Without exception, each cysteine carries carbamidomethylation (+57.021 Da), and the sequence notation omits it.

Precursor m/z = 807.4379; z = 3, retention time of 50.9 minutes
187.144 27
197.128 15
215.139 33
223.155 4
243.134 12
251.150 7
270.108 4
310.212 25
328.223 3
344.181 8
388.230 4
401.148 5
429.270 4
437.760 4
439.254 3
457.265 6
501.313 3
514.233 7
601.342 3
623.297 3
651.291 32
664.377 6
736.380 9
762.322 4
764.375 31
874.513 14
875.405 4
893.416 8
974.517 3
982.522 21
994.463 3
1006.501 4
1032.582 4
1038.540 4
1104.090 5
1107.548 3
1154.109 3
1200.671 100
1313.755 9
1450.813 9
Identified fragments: 388.23 y3 +VNR, 501.31 y4 +I, 664.38 y5 +Y, 874.51 y7 +PL, 437.76 y7 2+, 1032.58 y9 +GT, 1200.67 y11 +PA, 1313.76 y12 +I, 1450.81 y13 +H, 982.52 y18 2+, 1154.11 y21 2+ +TLE, 215.14 b2 +IT, 328.22 b3 +L, 457.27 b4 +E, 1107.55 b10, 1038.54 y19-NH3 2+, 197.13 b2-H2O, 310.21 b3-H2O, 439.25 b4-H2O, 187.14 a2, 429.27 a4, 223.16 internal IH-CO, 243.13 internal LE, 251.15 internal IH, 270.11 internal PGD, 344.18 internal TLE, 401.15 internal PGDM, 514.23 internal PGDMI, 651.29 internal PGDMIH
Candidates, best first:
#1 ITLEPGDMIHIPAGTPLYIVNR, 0.99
Modified residues: none
Calculated mass: 2419.2934 Da
Matched intensity: 83%
Bonds covered: 12 of 21

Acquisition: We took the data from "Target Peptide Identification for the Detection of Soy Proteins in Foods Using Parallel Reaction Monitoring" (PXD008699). Species: Glycine max. Conditions of this sample: material: seed (soy ingredient); extract: Tris-HCl urea DTT PVPP buffer, tryptic digest. For digestion, trypsin was used. MS2 spectra: HCD, acquired on Q Exactive.